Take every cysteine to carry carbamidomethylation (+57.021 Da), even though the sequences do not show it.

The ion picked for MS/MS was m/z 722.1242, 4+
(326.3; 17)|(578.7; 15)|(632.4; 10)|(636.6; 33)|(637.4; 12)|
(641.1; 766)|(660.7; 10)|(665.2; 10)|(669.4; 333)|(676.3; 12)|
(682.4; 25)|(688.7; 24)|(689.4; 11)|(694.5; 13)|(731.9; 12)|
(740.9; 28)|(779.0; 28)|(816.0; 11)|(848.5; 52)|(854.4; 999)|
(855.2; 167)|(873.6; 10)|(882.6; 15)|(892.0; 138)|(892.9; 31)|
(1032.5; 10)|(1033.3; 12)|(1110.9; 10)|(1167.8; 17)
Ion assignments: [(682.4, "y(12)++"), (688.7, "y(19)+++"), (740.9, "y(21)+++ +GV"), (779.0, "y(22)+++ +N"), (854.4, "y(24)+++ +PE"), (892.0, "y(25)+++ +I")]
Candidate sequences:
  VIIPENGVNADATEVHAPAKPTQTEQR	0.90
Chemical formula: C123H201N37O43 | Error: -0.1 ppm | Share of listed intensity explained: 44% | Backbone bonds with an ion: 6 of 26 | From protein: RNA-binding protein (TCDM_02118, V5BX42) | Location: 277-303 | Organism: Trypanosoma cruzi

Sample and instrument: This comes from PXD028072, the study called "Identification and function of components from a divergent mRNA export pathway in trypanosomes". Species of origin: Trypanosoma cruzi Dm28c. Sample conditions: strain: Dm28c; genotype: wild type. The sample was digested using trypsin. Mass spectrometer: LTQ Orbitrap XL ETD. Low-resolution MS/MS; allow 0.5 m/z on fragment masses.